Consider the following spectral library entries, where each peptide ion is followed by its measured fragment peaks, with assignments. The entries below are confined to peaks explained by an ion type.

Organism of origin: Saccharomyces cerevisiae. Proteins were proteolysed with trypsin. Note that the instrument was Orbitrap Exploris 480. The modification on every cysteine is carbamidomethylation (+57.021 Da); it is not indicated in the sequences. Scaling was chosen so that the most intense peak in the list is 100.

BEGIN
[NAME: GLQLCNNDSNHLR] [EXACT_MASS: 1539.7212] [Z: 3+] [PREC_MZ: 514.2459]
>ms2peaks
mass=101.071;height=42 = imm(Q)
mass=110.071;height=17 = imm(H)
mass=133.043;height=10 = imm(C(cam))
mass=143.118;height=100 = a2
mass=171.113;height=20 = b2
mass=175.119;height=43 = y1
mass=271.177;height=10 = a3
mass=288.202;height=23 = y2
mass=299.172;height=9 = b3
mass=425.261;height=13 = y3
mass=539.307;height=9 = y4
mass=556.739;height=7 = y9-NH3 2+
mass=565.245;height=6 = y9 2+
mass=626.340;height=21 = y5
mass=677.312;height=6 = y11-NH3 2+
mass=677.809;height=6 = y11-NH3 2+ iso1
mass=741.362;height=15 = y6
mass=855.418;height=7 = y7
mass=969.451;height=11 = y8
END
Reliability: high

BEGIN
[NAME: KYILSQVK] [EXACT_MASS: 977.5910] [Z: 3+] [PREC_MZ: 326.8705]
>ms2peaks
mass=101.071;height=12 = imm(Q)
mass=101.108;height=12 = a1
mass=129.102;height=100 = y1-H2O
mass=130.086;height=28 = y1-NH3
mass=136.076;height=78 = imm(Y)
mass=147.113;height=50 = y1
mass=216.098;height=71 = internal-SQ
mass=222.628;height=8 = y4-NH3 2+
mass=228.171;height=7 = y2-H2O
mass=246.182;height=44 = y2
mass=249.160;height=24 = internal-YI-CO
mass=274.155;height=17 = b2-H2O
mass=275.137;height=15 = b2-NH3
mass=277.155;height=8 = internal-YI
mass=292.166;height=14 = b2
mass=294.182;height=11 = b5-H2O 2+
mass=315.168;height=9 = internal-SQV
mass=356.231;height=10 = y3-H2O
mass=357.214;height=28 = y3-NH3
mass=374.240;height=5 = y3
mass=377.255;height=17 = a3
mass=387.239;height=35 = b3-H2O
mass=388.226;height=18 = b3-NH3
mass=405.250;height=75 = b3
mass=443.263;height=7 = y4-H2O
mass=444.244;height=8 = y4-NH3
mass=461.272;height=77 = y4
mass=518.335;height=13 = b4
mass=556.348;height=9 = y5-H2O
mass=574.359;height=11 = y5
END
Reliability: high